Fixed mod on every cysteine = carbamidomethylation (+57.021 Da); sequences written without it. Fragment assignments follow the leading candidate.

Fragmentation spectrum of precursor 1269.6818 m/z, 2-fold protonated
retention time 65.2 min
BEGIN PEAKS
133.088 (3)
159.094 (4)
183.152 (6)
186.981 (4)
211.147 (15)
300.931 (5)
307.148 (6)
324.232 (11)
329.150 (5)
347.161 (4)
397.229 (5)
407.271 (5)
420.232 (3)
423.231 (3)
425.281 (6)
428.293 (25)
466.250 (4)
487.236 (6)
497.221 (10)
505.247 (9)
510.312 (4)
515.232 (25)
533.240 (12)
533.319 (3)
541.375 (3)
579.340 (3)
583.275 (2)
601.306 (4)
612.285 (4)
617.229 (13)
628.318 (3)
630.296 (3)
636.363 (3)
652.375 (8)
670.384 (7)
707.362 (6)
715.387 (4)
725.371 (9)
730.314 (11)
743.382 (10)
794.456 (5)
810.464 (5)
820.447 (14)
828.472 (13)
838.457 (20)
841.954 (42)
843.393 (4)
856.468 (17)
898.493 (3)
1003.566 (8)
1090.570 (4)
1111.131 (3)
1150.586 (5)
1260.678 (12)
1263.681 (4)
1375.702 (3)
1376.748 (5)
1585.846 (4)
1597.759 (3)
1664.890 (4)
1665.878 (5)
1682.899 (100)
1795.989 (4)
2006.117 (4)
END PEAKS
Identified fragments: immonium W at 159.094, internal-PI-CO at 183.152, internal-PI at 211.147, y2 at 307.148, internal-PII at 324.232, b4-H2O at 329.150, b4 at 347.161, internal-WPI at 397.229, y3 at 420.232, internal-PPID at 423.231, a5 at 505.247, internal-WPII at 510.312, b5-H2O at 515.232, b5 at 533.240, y4 at 533.319, b6-H2O at 612.285, b6 at 630.296, a7 at 715.387, b7-H2O at 725.371, b7 at 743.382, a8 at 828.472, b8-H2O at 838.457, y15^2 at 841.954, b8 at 856.468, y16^2 at 898.493, y18^2 at 1003.566, y9 at 1090.570, y11 at 1260.678, y12 at 1375.702, y14 at 1585.846, y15-H2O at 1664.890, y15-NH3 at 1665.878, y15 at 1682.899, y16 at 1795.989, y18 at 2006.117
Likeliest peptide: TTGSWPIIPPIDGINSENILLCK
Match confidence: 99%
Molecular formula: C114H184N28O35S | Monoisotopic mass: 2537.3200 Da | Error: +11.5 ppm | Explained intensity: 69% | Bonds covered: 12 of 22 | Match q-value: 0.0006 | Observed mass: 2537.349 Da | Order not fixed by the main ion series: T1-S4, P10-I11, G13-I14, N15-I19, C22-K23

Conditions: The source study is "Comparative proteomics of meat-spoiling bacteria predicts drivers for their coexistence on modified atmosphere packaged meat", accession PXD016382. Sample conditions: material: bacterial cells; medium: meat simulation medium; time: exponential growth phase. Proteolytic enzyme: trypsin. Peptides were fragmented with HCD and the spectra were recorded on Q Exactive HF-X.